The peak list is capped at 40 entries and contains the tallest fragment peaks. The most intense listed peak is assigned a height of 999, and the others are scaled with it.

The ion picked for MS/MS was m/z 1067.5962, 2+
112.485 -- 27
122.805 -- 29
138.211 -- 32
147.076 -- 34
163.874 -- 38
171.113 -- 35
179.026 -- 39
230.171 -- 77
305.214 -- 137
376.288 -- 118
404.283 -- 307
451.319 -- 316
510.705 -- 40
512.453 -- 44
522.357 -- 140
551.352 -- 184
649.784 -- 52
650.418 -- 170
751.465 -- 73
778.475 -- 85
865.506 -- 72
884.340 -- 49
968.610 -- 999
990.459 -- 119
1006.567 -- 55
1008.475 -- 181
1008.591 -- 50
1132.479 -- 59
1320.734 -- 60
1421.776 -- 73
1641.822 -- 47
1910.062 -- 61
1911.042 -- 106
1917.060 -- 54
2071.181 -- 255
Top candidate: [TMTpro]-VFVTSGLGGM[Oxidation]SGAQAK[TMTpro]
Assignment confidence: firm, 99%
Next best: none in contention
Mods: a TMTpro tag on the N-terminus, oxidation on M10 and a TMTpro tag on K16
Precursor error: +1.4 ppm
Explained intensity: 39%
Cleavages seen: 9 of 15
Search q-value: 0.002
From protein: Urocanate hydratase (Uroc1, Q8VC12)
Position in protein: 243-258
Observed mass: 2133.178 Da
Assigned peaks: 305.214 -> cleaved tag, 376.288 -> a(1), 404.283 -> b(1), 451.319 -> y(1), 522.357 -> y(2), 551.352 -> b(2), 650.418 -> b(3), 751.465 -> b(4), 778.475 -> y(5), 865.506 -> y(6), 1008.591 -> b(7)

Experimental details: The sample material stems from Mus musculus. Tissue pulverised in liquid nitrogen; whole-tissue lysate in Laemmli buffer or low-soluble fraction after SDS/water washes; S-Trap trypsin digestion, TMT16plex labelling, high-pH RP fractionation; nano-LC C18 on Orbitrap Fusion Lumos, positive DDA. Sample conditions: strain: C57BL/6J; genotype: wild type; mixed in run: ages 6, 15, 24 and 30 months. Proteolytic enzyme: trypsin. Measurements were performed with Orbitrap Fusion Lumos as the instrument.